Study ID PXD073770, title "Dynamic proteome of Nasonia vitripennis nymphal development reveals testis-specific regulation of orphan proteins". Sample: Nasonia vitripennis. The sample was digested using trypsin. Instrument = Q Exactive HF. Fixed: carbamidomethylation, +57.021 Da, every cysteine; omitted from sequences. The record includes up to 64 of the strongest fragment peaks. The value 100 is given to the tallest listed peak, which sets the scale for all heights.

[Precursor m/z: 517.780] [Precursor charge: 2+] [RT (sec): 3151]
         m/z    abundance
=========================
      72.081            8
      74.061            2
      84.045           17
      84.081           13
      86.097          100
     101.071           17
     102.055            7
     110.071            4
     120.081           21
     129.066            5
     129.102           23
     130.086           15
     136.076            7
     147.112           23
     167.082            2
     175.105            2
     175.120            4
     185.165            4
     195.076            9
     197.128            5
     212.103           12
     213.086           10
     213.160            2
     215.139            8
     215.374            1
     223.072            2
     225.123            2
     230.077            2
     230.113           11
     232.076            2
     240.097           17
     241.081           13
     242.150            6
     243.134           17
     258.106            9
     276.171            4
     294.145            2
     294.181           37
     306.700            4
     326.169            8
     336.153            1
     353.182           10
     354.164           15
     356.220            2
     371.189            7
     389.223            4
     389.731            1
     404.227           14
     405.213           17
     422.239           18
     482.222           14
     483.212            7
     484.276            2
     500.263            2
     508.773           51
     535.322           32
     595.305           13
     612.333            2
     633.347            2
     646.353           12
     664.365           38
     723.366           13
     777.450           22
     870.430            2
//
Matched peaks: 84.045 imm(E-H2O), 84.081 imm(K-NH3), 86.097 imm(L/I), 101.071 a1+, 102.055 imm(E), 120.081 imm(F), 129.102 y1-H2O+, 130.086 y1-NH3+, 147.112 y1+, 215.139 int EI-CO, 225.123 int EI-H2O, 230.113 a2+, 240.097 b2-H2O+, 241.081 b2-NH3+, 242.150 int IQ, 243.134 int EI, 258.106 b2+, 276.171 y2-H2O+, 294.181 y2+, 353.182 b3-H2O+, 354.164 b3-NH3+, 356.220 int IEI, 371.189 b3+, 389.223 y6++, 404.227 y3-H2O+, 405.213 y3-NH3+, 422.239 y3+, 482.222 b4-H2O+, 483.212 b4-NH3+, 484.276 int IEIQ, 508.773 precursor-H2O++, 535.322 y4+, 595.305 b5-H2O+, 646.353 y5-H2O+, 664.365 y5+, 723.366 b6-H2O+, 777.450 y6+, 870.430 b7-H2O+
Hits: {"QEIEIQFK": "99%"}
Modified residues: none
Chemical formula: C47H75N11O15
Backbone bonds with an ion: 6 of 7
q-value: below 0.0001